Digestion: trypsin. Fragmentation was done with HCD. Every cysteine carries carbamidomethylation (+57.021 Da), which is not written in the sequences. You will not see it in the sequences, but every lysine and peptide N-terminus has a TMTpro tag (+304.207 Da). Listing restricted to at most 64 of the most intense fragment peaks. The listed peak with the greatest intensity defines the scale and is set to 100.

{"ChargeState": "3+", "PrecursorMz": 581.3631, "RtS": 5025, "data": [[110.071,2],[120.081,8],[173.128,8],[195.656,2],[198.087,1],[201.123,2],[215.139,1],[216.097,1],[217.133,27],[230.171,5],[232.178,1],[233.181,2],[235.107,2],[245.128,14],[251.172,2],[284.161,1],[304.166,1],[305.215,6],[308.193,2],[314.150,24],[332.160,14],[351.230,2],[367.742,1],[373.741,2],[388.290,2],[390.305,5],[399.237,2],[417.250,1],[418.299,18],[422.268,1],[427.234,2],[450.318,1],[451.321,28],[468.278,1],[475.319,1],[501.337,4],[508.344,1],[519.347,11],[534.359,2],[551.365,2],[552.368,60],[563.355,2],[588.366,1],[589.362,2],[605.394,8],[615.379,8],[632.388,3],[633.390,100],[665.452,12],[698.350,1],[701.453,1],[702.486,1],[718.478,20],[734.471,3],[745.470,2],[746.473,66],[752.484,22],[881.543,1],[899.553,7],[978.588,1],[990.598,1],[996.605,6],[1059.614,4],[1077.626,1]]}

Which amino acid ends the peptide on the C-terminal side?
Lysine, symbol K.

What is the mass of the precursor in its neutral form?
Using (m/z − 1.00728) × 3, the mass is 1741.067 Da.

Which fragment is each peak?
Imm-F at 120.081, int(SI-CO) at 173.128, int(TN-H2O) at 198.087, int(SI) at 201.123, int(IT) at 215.139, int(TN) at 216.097, int(PF-CO) at 217.133, int(FS) at 235.107, int(PF) at 245.128, intact tag at 305.215, int(PFS-H2O) at 314.150, int(PFS) at 332.160, y4-H2O^2+ at 367.742, a1 at 390.305, b1 at 418.299, y1 at 451.321, b2-H2O at 501.337, b2 at 519.347, y2-H2O at 534.359, y2 at 552.368, a3 at 605.394, b3-H2O at 615.379, b3 at 633.390, y3 at 665.452, a4 at 718.478, y4-H2O at 734.471, b4 at 746.473, y4 at 752.484, y5-H2O at 881.543, y5 at 899.553, y6-H2O at 978.588, b6 at 990.598, y6 at 996.605, b7-H2O at 1059.614, b7 at 1077.626

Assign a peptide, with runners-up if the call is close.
{"ITNIPFSITK": 0.99}

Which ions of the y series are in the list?
y1, y2, y3, y4, y5 and y6.

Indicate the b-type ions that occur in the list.
b1, b2, b3, b4, b6 and b7.

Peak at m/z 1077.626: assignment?
The m/z 1077.626 peak is b7, meaning the first 7 residues (ITNIPFS), charge 1+.